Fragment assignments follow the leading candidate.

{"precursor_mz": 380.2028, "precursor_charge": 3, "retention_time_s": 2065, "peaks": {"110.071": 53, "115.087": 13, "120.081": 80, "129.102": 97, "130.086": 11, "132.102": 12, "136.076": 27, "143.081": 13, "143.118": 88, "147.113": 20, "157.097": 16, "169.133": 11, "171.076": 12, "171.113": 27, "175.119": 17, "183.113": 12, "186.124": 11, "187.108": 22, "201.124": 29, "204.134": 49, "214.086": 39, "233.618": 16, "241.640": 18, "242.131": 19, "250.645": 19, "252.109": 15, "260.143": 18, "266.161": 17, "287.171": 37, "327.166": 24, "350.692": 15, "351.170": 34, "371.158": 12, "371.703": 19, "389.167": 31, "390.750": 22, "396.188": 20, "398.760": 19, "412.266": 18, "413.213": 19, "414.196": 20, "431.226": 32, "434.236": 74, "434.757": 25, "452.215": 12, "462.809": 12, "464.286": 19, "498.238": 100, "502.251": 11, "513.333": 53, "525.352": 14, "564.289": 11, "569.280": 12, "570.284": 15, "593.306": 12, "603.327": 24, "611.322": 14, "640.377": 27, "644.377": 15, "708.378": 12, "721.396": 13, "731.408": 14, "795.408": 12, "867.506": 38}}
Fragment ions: 147.113 = y1+ | 204.134 = y2+ | 351.170 = y3+ | 498.238 = y4+ | 611.322 = y5+ | 708.378 = y6+ | 795.408 = y7+ | 431.226 = b4+ | 129.102 = y1-H2O+ | 130.086 = y1-NH3+ | 186.124 = y2-H2O+ | 187.108 = y2-NH3+ | 287.171 = y3-CH4SO+ | 644.377 = y6-CH4SO+ | 731.408 = y7-CH4SO+ | 327.166 = b3-NH3+ | 413.213 = b4-H2O+ | 414.196 = b4-NH3+ | 120.081 = imm F
Match: NTKSPLFM[Oxidation]GK, probability 0.99
Modified residues: oxidation on M8
Intensity explained: 38%
Bonds covered: 7 of 9
Protein: Alpha-1-antitrypsin (SERPINA1, P01009)
Organism: Homo sapiens
Residues the ladder does not order: N1-K3

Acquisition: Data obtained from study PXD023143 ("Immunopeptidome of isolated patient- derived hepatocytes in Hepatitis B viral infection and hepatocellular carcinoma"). The sample comes from Homo sapiens. Experimental condition: extract: HLA-I bound peptides (immunoprecipitation). Undigested sample; no protease applied. Spectra were recorded on Orbitrap Fusion Lumos using HCD fragmentation.